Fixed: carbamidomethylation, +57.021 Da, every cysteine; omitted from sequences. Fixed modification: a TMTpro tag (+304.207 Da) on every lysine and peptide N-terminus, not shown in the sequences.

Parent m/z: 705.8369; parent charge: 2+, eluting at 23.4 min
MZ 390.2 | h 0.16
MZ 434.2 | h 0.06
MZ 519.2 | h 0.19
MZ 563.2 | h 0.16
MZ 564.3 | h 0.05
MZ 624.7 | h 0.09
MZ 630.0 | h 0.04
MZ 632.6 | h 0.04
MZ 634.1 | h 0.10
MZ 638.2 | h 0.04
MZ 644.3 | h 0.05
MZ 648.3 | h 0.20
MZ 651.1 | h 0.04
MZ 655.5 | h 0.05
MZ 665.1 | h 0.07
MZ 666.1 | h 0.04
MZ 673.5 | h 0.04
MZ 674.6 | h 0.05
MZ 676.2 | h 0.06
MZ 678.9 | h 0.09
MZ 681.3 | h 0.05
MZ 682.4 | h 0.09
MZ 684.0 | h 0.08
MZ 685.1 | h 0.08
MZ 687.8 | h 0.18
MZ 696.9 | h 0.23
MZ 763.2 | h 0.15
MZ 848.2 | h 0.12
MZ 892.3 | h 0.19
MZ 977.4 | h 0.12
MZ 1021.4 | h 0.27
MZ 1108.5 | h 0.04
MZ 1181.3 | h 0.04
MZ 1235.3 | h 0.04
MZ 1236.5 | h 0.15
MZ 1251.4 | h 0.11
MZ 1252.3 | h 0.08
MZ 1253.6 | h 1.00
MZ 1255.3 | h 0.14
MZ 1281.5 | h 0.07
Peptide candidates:
1. EEAEEESQR (99%)
PTMs: only the fixed ones | Elemental formula: C50[13C]7H92N14[15N]2O25 | Explained intensity: 43% | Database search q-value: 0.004 | Source protein: Myosin-11 (MYH11, P35749) | Protein positions: 1887-1895 | Organism: Homo sapiens | Measured neutral mass: 1409.659 Da | Order not shown by the fragments: A3-E4
Annotation: y3 at 390.2, b1 at 434.2, y4 at 519.2, b2 at 563.2, b2 isotope at 564.3, y5 at 648.3, prec-H2O^2 at 696.9, b4 at 763.2, y7 at 848.2, b5 at 892.3, y8 at 977.4, b6 at 1021.4, b7 at 1108.5, b8 at 1236.5

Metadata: The sample originates from Homo sapiens. Digestion enzyme: trypsin. Spectra were recorded on Orbitrap Fusion Lumos using CID fragmentation. MS2 resolution: low (0.5 m/z tolerance).